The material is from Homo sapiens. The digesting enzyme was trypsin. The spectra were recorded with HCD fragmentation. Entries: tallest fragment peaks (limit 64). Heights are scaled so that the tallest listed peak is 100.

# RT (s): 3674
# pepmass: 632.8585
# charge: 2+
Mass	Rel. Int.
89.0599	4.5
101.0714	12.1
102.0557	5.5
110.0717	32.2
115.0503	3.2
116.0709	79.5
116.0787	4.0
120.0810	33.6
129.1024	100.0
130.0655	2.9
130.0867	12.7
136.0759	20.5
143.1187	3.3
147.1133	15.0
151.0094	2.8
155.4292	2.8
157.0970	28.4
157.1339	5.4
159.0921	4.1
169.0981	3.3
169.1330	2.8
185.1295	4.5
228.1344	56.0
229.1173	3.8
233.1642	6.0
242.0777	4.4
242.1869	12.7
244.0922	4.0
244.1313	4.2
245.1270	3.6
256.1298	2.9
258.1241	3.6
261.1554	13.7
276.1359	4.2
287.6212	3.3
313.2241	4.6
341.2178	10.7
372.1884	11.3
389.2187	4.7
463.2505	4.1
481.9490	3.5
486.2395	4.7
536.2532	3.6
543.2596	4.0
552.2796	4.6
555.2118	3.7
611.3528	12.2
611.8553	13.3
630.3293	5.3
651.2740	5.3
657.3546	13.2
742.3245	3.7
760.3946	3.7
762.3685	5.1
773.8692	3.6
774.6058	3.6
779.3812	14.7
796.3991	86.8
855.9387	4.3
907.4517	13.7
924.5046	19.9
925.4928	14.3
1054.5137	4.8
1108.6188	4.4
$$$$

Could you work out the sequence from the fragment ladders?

Precursor at m/z 632.8585 and 2+, hence neutral mass 1263.702 Da.

With water plus a proton (19.018) as the starting point, the y ladder from the C-terminus reads:
y1 147.1133: +128.0955 = K
y2 261.1554: +114.0421 = N
y3 389.2187: +128.0633 = Q
y4 552.2796: +163.0609 = Y
y6 796.3991: +244.1195 = a gap that could be F + P, or L/I + M
y7 924.5046: +128.1055 = K
y9 1108.6188: +184.1142 = a gap that could be A + L/I
What remains between the final y ion and the whole peptide (MH+)? 156.09 = a gap that could be R, or G + V

b ladder from the N-terminus, baseline proton = 1.007:
b ion 157.0970: +156.0897 = a gap that could be R, or G + V
b ion 228.1344: +71.0374 = A
b ion 341.2178: +113.0834 = L/I

Result: [156.0897]ALK[244.1195]YQNK, incomplete where a mass is shown. Read L as L or I.

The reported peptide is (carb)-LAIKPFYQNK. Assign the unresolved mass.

- (carb)-L: calculated 156.090, observed 156.0897
- PF: calculated 244.121, observed 244.1195
Its calculated mass is 1263.698 Da, and the precursor gives 1263.702.

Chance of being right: 0.99
Ions assigned: immonium Q 101.0714; immonium F 120.0810; a1 129.1024; y1-NH3 130.0867; immonium Y 136.0759; y1 147.1133; b1 157.0970; AI-CO internal 157.1339; AI internal 185.1295; b2 228.1344; IK internal 242.1869; y2-NH3 244.1313; PF internal 245.1270; y2 261.1554; a3 313.2241; b3 341.2178; y3-NH3 372.1884; y3 389.2187; PFYQ internal 536.2532; y4 552.2796; y6-NH3 779.3812; y6 796.3991; y7 924.5046; y9 1108.6188